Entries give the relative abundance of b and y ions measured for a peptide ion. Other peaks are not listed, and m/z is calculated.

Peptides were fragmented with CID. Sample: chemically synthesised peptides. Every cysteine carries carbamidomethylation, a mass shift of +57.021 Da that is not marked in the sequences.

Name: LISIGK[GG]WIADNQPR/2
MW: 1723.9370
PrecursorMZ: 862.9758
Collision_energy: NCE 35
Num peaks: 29
272.172 14 y2
314.207 3 b3
400.230 9 y3
456.769 2 b7^2+
484.313 2 b5
500.254 11 y8^2+
513.311 1 b8^2+
514.273 46 y4
621.323 6 y9^2+
629.300 45 y5
649.834 24 y10^2+
700.337 100 y6
706.376 29 y11^2+
726.451 25 b6
727.394 6 b12^2+
749.892 75 y12^2+
806.434 44 y13^2+
813.421 51 y7
912.530 16 b7
999.501 80 y8
1025.614 34 b8
1096.651 20 b9
1211.678 18 b10
1241.639 13 y9
1298.660 42 y10
1325.721 5 b11
1411.744 4 y11
1453.780 17 b12
1498.776 7 y12

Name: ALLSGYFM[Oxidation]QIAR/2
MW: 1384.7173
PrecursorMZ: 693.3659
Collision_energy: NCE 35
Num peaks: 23
246.156 15 y2
298.213 9 b3
359.240 9 y3
385.245 12 b4
442.266 7 b5
472.737 1 y7^2+
487.299 15 y4
501.247 2 y8^2+
544.763 23 y9^2+
601.305 100 y10^2+
605.329 20 b6
634.334 22 y5
657.847 5 y11^2+
752.398 10 b7
781.403 55 y6
899.433 7 b8
944.466 30 y7
1001.487 54 y8
1027.492 7 b9
1088.519 61 y9
1140.576 22 b10
1201.603 7 y10
1211.613 17 b11

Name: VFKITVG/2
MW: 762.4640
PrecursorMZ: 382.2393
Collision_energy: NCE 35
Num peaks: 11
175.108 6 y2
247.144 34 b2
276.155 2 y3
332.705 2 y6^2+
344.723 20 b6^2+
389.239 1 y4
488.323 3 b4
517.334 100 y5
589.371 10 b5
664.403 26 y6
688.439 7 b6

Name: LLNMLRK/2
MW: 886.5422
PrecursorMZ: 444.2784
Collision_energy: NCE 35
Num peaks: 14
147.113 3 y1
227.175 22 b2
303.214 5 y2
331.194 36 y5^2+
341.218 10 b3
371.226 2 b6^2+
387.736 33 y6^2+
416.298 22 y3
472.259 2 b4
547.338 18 y4
585.343 2 b5
661.381 100 y5
741.444 14 b6
774.465 7 y6

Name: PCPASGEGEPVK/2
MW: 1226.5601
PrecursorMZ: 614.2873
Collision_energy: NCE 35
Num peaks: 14
258.091 25 b2
343.234 4 y3
426.181 2 b4
485.746 6 y10^2+
513.213 1 b5
529.298 3 y5
565.761 15 y11^2+
699.277 2 b7
715.362 4 y7
802.394 5 y8
873.431 2 y9
885.341 4 b9
970.484 100 y10
1081.462 2 b11